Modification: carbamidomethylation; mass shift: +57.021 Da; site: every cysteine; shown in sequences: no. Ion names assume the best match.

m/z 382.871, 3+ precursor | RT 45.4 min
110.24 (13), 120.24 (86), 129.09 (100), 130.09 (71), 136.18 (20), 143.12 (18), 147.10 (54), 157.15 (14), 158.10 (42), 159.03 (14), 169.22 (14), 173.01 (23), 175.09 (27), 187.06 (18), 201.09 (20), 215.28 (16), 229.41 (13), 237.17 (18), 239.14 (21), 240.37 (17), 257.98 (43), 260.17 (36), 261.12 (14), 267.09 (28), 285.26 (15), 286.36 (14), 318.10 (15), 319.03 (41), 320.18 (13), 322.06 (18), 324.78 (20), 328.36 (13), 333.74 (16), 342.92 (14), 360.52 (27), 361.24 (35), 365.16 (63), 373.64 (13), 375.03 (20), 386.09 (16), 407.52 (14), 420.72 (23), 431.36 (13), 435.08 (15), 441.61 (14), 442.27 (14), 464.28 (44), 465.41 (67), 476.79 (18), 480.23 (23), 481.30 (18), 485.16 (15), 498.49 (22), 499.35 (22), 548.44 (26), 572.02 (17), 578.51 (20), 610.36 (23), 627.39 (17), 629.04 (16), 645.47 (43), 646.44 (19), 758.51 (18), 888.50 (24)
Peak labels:
ion	m/z
y1 +K	147.10
y3 +TL	361.24
y5 +FH	645.47
y6 +I	758.51
y1-H2O	129.09
b3 or y2	260.17
Imm-H	110.24
Imm-F	120.24
y5 iso1	646.44
What it could be:
- MGAEIFHTLK [very strong, 99%]
PTMs: none | Elemental formula: C52H83N13O14S | Theoretical neutral mass: 1145.5903 Da | Bonds covered: 4 of 9 | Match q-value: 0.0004 | Taxon: Methylorubrum extorquens | Precursor neutral mass: 1145.591 Da

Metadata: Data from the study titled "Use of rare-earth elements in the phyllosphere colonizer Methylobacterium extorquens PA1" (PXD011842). Sample organism: Methylorubrum extorquens PA1. Recorded for this sample: strain: PA1; material: bacterial cells. For digestion, trypsin was used. The spectra come from Orbitrap Fusion, and fragmentation was by HCD. The fragment scans are low resolution (about ±0.5 m/z).